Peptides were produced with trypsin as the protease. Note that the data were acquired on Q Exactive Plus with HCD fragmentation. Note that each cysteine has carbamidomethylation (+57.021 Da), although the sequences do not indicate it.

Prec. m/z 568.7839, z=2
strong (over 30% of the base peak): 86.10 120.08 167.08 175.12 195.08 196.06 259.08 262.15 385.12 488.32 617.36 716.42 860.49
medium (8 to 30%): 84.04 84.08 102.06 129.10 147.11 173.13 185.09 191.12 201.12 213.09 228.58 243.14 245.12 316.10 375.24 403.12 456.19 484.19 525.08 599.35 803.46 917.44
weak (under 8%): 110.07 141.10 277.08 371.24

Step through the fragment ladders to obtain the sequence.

The precursor at m/z 568.7839 with charge 2+ has a neutral mass of 1135.553 Da.

With water plus a proton (19.018) as the starting point, the y ladder from the C-terminus reads:
y1 175.12: +156.10 = R
y2 262.15: +87.03 = S
y3 375.24: +113.09 = L/I
y4 488.32: +113.08 = L/I
y5 617.36: +129.04 = E
y6 716.42: +99.06 = V
y7 803.46: +87.04 = S
y8 860.49: +57.03 = G
Spacing between the final y ion and MH+: 276.07 = maybe E + M(+15.99); order not shown

Sequence with mass gaps: {276.07}GSVELLSR. Any L could be I.

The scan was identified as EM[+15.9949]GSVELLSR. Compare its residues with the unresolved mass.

The gap of 276.07 is EM[+15.9949], calculated 276.078.
Its calculated mass is 1135.554 Da, and the precursor gives 1135.553.

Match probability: 0.99
Peak labels:
84.04  immonium E-H2O
86.10  immonium L/I
102.06  a1+
173.13  int(LS-CO)
175.12  y1+
201.12  int(LS)
213.09  b2-CH4SO+
243.14  int(EL)
245.12  y2-NH3+
259.08  b2-H2O+
262.15  y2+
277.08  b2+
316.10  b3-H2O+
375.24  y3+
403.12  b4-H2O+
488.32  y4+
599.35  y5-H2O+
617.36  y5+
716.42  y6+
803.46  y7+
860.49  y8+